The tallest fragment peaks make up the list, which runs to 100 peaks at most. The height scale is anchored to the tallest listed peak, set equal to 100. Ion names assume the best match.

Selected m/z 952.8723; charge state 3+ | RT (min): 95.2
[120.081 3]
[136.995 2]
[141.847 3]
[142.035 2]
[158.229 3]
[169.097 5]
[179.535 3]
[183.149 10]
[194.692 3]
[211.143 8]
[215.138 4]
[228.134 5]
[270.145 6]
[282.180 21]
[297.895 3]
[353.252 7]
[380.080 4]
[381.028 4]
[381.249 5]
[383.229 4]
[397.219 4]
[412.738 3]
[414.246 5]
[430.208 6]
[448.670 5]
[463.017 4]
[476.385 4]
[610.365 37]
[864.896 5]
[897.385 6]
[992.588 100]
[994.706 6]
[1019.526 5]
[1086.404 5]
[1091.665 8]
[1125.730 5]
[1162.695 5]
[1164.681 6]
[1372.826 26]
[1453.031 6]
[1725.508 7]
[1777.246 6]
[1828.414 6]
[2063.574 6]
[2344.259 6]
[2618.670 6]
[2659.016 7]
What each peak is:
* 414.246 = y4+
* 610.365 = y6+
* 992.588 = y10+
* 1091.665 = y11+
* 1162.695 = y12+
* 1372.826 = y14+
* 2344.259 = b24+
* 397.219 = y4-NH3+
* 169.097 = int. PA
* 183.149 = int. PI-CO
* 211.143 = int. PI
* 215.138 = int. LT
* 270.145 = int. PAT
* 282.180 = int. PIA
* 381.249 = int. PIAV
* 383.229 = int. TPIA
* 430.208 = int. PFGQ
* 120.081 = F immonium
Proposed peptide: AAATNAVEPFGQILTPIAVPATLPVPAAR
Estimated probability: 0.90
Other possibilities: none close
Modifications: none
Molecular formula: C131H214N34O37
Monoisotopic mass: 2855.5909 Da
Intensity explained: 66%
Cleavages seen: 7 of 28
Organism: Candidatus Thiodictyon
Neutral mass: 2855.595 Da

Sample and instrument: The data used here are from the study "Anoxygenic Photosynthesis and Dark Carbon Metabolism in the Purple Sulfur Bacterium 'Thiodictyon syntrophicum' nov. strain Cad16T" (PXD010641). The sample material stems from Candidatus Thiodictyon syntrophicum str. Cad16. Cell pellets lysed in sodium deoxycholate, sonicated, digested with iST kit; nanoLC C18 column, Q Exactive DDA, label-free quantification with MaxQuant. The peptides come from proteins digested with trypsin. Acquisition details: instrument Q Exactive, fragmentation HCD.